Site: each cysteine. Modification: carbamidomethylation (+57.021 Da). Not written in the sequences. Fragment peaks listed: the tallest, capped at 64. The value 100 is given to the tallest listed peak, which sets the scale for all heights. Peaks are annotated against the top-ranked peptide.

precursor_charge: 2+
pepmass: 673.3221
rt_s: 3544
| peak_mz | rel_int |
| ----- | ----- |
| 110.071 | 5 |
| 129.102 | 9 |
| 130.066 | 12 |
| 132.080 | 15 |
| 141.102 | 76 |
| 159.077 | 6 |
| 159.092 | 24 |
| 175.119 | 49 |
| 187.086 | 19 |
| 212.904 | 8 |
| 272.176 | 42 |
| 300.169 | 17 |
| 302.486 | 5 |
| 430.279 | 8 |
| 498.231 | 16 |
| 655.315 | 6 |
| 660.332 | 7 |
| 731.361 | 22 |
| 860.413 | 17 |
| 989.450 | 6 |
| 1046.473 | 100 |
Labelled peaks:
159.092,imm. W
175.119,y1
272.176,a2
300.169,b2
430.279,y4
660.332,y6
731.361,y7
860.413,y8
989.450,y9
1046.473,y10
Likeliest peptide: LWGEEADDALAR (prob. 99%)
PTMs: none; Precursor error: -1.0 ppm; Matched intensity: 62%; Precursor neutral mass: 1344.630 Da; Residues whose order the peaks leave open: L1-W2, A9-A11

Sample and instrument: Sample from Microbacterium sp. The study examines the proteome of Microbacterium sp. HG3 exposed to 10 µM uranyl nitrate compared with unexposed control cultures. Samples were taken 30 min, 4 h and 24 h after exposure, and spectra were searched against a protein database derived from the strain's complete genome. Experimental condition: strain: HG3. Enzyme used for proteolysis: trypsin. The mass spectrometer used for acquisition was Q Exactive HF.